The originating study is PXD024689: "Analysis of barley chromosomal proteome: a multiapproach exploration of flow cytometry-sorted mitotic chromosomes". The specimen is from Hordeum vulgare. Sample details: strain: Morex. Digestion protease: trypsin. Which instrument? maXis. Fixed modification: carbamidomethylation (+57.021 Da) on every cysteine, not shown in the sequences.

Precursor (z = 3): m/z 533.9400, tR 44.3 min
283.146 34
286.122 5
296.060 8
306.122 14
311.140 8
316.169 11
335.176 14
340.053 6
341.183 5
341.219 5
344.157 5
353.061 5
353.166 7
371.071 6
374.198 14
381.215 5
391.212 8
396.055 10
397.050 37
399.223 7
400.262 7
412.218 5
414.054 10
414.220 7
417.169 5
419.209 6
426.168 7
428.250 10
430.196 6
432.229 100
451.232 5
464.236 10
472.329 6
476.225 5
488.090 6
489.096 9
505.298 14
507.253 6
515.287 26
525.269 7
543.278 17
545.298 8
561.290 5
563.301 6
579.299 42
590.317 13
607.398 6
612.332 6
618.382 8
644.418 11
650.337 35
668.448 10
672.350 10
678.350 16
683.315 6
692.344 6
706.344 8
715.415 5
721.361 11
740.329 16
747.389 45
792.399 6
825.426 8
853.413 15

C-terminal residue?
That is lysine (K).

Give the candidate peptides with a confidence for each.
FYDKEGLPAFPMGK
Confidence in the match: secure

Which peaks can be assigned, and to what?
y3	335.176
y4	432.229
y5	579.299
y6	650.337
y7	747.389
y7^2	374.198
b2	311.140
b3	426.168
b6	740.329
b7	853.413
y4-H2O	414.220
a2	283.146
internal-PMG	286.122
internal-PAF	316.169
internal-KEGL	428.250
internal-DKEG	430.196

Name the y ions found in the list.
y3, y4, y5, y6 and y7.